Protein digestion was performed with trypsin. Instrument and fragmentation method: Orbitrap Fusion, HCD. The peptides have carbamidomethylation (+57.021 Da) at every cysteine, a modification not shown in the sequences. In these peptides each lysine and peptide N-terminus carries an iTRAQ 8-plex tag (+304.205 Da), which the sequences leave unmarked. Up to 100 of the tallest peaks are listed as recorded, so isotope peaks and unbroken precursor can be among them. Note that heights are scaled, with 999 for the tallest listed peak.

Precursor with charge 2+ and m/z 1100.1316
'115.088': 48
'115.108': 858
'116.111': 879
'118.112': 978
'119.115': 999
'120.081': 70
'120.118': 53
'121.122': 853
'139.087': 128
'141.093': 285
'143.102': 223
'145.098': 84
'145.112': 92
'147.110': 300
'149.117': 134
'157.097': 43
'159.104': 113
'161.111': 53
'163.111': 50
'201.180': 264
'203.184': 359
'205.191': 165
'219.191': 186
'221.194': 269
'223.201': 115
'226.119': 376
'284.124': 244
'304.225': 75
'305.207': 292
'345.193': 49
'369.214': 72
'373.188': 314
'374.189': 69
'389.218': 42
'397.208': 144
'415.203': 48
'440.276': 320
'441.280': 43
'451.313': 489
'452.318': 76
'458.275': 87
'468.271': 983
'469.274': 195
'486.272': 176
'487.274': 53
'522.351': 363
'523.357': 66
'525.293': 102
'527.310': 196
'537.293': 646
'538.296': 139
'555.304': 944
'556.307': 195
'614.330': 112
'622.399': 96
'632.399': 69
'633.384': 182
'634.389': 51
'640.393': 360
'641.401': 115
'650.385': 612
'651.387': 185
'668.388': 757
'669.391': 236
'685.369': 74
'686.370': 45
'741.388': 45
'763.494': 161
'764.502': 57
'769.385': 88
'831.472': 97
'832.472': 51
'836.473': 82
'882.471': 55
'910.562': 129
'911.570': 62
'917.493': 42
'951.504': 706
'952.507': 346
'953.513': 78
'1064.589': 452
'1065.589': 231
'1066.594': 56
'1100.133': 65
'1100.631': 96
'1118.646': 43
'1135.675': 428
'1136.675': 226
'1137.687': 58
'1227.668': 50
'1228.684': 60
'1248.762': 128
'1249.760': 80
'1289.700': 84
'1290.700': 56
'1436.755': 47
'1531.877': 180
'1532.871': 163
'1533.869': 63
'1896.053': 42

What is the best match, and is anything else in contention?
YSLPADLPQFIQAK (almost certain)

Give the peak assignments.
115.108 -> reporter ion | 116.111 -> reporter ion | 118.112 -> reporter ion | 119.115 -> reporter ion | 120.118 -> reporter ion | 121.122 -> reporter ion | 226.119 -> internal PQ | 284.124 -> internal PAD | 369.214 -> internal SLPA | 373.188 -> internal PQF | 374.189 -> internal PQF 13C | 389.218 -> internal QFI | 397.208 -> internal LPAD | 440.276 -> a1 | 441.280 -> a1 13C | 451.313 -> y1 | 452.318 -> y1 13C | 468.271 -> b1 | 469.274 -> b1 13C | 486.272 -> internal LPQF | 487.274 -> internal LPQF 13C | 522.351 -> y2 | 523.357 -> y2 13C | 527.310 -> a2 | 537.293 -> b2-18 | 538.296 -> b2-18 13C | 555.304 -> b2 | 556.307 -> b2 13C | 614.330 -> internal PQFIQ | 632.399 -> y3-18 | 633.384 -> y3-17 | 634.389 -> y3-17 13C | 640.393 -> a3 | 641.401 -> a3 13C | 650.385 -> b3-18 | 651.387 -> b3-18 13C | 668.388 -> b3 | 669.391 -> b3 13C | 763.494 -> y4 | 764.502 -> y4 13C | 836.473 -> b5 | 910.562 -> y5 | 911.570 -> y5 13C | 951.504 -> b6 | 952.507 -> b6 13C | 953.513 -> b6 13C2 | 1064.589 -> b7 | 1065.589 -> b7 13C | 1066.594 -> b7 13C2 | 1100.133 -> parent^2+ | 1100.631 -> parent^2+ 13C | 1118.646 -> y7-17 | 1135.675 -> y7 | 1136.675 -> y7 13C | 1137.687 -> y7 13C2 | 1248.762 -> y8 | 1249.760 -> y8 13C | 1289.700 -> b9 | 1290.700 -> b9 13C | 1436.755 -> b10 | 1531.877 -> y11 | 1532.871 -> y11 13C | 1533.869 -> y11 13C2

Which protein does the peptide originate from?
Nebulin isoform 3 (A0A481BBQ7), residues 999 to 1012; the same sequence is also encoded elsewhere (other genes: 20).

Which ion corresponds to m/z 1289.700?
For m/z 1289.700, the assignment is b9: the first 9 residues (YSLPADLPQ), charge 1+.